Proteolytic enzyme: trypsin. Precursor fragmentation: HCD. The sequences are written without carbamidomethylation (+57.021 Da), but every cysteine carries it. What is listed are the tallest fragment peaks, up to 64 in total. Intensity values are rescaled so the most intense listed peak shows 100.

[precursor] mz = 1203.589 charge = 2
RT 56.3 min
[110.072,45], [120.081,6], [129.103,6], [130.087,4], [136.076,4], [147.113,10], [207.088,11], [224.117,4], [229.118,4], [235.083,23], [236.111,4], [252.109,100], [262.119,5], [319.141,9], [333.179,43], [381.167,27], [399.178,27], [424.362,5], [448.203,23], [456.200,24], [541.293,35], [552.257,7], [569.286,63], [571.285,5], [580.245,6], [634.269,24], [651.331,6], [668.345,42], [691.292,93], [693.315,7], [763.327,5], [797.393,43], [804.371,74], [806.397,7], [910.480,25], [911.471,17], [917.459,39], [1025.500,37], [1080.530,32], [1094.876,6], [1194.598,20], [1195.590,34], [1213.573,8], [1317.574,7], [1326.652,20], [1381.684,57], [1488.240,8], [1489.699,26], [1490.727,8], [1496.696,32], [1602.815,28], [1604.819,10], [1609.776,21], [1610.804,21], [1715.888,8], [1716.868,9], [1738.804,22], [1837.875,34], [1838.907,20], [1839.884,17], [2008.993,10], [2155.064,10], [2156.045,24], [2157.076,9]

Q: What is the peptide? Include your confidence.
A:
  HNFGIVEIDGMLYILGGEDGEK (almost certain)

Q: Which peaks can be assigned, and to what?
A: 110.072 (imm. H) | 120.081 (imm. F) | 129.103 (y1-H2O) | 130.087 (y1-NH3) | 136.076 (imm. Y) | 147.113 (y1) | 224.117 (a2) | 229.118 (int(VE)) | 235.083 (b2-NH3) | 252.109 (b2) | 262.119 (int(NF)) | 319.141 (int(NFG)) | 333.179 (y3) | 381.167 (b3-H2O) | 399.178 (b3) | 448.203 (y4) | 456.200 (b4) | 541.293 (a5) | 552.257 (b5-NH3) | 569.286 (b5) | 634.269 (y6) | 651.331 (b6-NH3) | 668.345 (b6) | 691.292 (y7) | 797.393 (b7) | 804.371 (y8) | 910.480 (b8) | 917.459 (y9) | 1025.500 (b9) | 1080.530 (y10) | 1194.598 (prec-H2O²⁺) | 1213.573 (b11) | 1326.652 (b12) | 1381.684 (y13) | 1489.699 (b13) | 1496.696 (y14) | 1602.815 (b14) | 1609.776 (y15) | 1715.888 (b15) | 1738.804 (y16) | 1837.875 (y17) | 2155.064 (y20)

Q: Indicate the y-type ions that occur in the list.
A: y1, y3, y4, y6, y7, y8, y9, y10, y13, y14, y15, y16, y17 and y20.

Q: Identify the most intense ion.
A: That's b2 at m/z 252.109, in other words the first 2 residues (HN), charge 1+.

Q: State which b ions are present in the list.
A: b2, b3, b4, b5, b6, b7, b8, b9, b11, b12, b13, b14 and b15.